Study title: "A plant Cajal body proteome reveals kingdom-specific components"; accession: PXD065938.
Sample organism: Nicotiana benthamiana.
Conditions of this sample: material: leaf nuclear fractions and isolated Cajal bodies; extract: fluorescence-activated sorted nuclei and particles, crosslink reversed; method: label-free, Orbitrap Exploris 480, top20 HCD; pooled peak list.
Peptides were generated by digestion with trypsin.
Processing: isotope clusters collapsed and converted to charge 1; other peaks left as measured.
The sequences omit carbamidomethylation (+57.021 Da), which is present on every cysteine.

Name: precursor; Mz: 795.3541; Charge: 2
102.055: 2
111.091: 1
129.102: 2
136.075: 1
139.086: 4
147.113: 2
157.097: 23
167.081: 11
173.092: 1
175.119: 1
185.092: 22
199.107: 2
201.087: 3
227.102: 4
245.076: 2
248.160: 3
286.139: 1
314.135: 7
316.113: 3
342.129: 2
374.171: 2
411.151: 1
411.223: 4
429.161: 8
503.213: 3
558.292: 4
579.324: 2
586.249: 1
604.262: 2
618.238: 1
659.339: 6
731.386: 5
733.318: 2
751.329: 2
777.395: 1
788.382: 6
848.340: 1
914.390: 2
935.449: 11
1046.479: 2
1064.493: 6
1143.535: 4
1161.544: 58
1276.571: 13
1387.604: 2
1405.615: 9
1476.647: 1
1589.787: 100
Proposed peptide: [Acetyl]-AAEDPEFETFYTK [favoured, 80%] / something else [outside chance, 20%]
Assignments: 147.113: y(1), 248.160: y(2), 411.223: y(3), 558.292: y(4), 659.339: y(5), 788.382: y(6), 935.449: y(7), 1064.493: y(8), 1161.544: y(9), 1276.571: y(10), 1405.615: y(11), 1476.647: y(12), 185.092: b(2), 314.135: b(3), 429.161: b(4), 129.102: y(1)-18, 1046.479: y(8)-18, 1143.535: y(9)-18, 1387.604: y(11)-18, 167.081: b(2)-18, 411.151: b(4)-18, 157.097: a(2), 286.139: a(3), 173.092: internal AE-28, 199.107: internal PE-28, 201.087: internal AE, 227.102: internal PE, 245.076: internal ED, 316.113: internal AED, 342.129: internal EDP, 374.171: internal PEF, 503.213: internal PEFE, 604.262: internal PEFET, 751.329: internal PEFETF, 102.055: imm E, 136.075: imm Y